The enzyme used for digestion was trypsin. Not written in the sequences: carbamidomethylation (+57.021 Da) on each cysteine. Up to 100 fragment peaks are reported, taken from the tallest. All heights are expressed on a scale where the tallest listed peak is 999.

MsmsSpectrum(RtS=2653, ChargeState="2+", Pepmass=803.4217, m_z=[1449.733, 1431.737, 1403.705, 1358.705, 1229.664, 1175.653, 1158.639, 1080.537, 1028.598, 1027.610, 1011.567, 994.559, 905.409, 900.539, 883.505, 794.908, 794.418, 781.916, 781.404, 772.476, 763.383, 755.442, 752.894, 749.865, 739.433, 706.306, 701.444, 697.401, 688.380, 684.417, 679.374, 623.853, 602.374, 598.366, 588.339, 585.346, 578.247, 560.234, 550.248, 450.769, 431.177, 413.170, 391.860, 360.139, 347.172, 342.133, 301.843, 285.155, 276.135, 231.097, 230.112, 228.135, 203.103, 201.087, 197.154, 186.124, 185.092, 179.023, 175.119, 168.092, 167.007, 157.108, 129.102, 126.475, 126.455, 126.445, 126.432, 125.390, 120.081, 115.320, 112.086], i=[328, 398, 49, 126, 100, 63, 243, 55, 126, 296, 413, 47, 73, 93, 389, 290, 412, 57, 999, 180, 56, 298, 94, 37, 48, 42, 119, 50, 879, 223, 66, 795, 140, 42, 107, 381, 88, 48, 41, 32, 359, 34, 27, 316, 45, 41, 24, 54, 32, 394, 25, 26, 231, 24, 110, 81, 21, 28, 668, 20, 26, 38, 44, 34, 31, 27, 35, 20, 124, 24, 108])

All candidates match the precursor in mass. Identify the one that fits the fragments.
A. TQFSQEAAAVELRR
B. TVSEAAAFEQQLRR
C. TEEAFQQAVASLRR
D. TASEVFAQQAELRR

Answer: C
Compare the matched b and y ions: 5 for A, 3 for B, 19 for C and 3 for D.

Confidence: 99%
What each peak is:
  175.119 y1
  602.374 y5
  701.444 y6
  772.476 y7
  900.539 y8
  450.769 y8^2
  1028.598 y9
  1175.653 y10
  588.339 y10^2
  623.853 y11^2
  688.380 y12^2
  752.894 y13^2
  231.097 b2
  360.139 b3
  431.177 b4
  578.247 b5
  706.306 b6
  905.409 b8
  1431.737 b13
  157.108 y1-H2O
  585.346 y5-NH3
  684.417 y6-NH3
  755.442 y7-NH3
  883.505 y8-NH3
  1011.567 y9-NH3
  1158.639 y10-NH3
  1229.664 y11-NH3
  1358.705 y12-NH3
  679.374 y12-H2O^2
  342.133 b3-H2O
  413.170 b4-H2O
  560.234 b5-H2O
  203.103 a2
  550.248 a5
  794.418 parent-H2O^2
  794.908 parent-NH3^2
  201.087 internal-EA
  276.135 internal-FQ
  347.172 internal-AFQ
  112.086 immonium R-NH3
  120.081 immonium F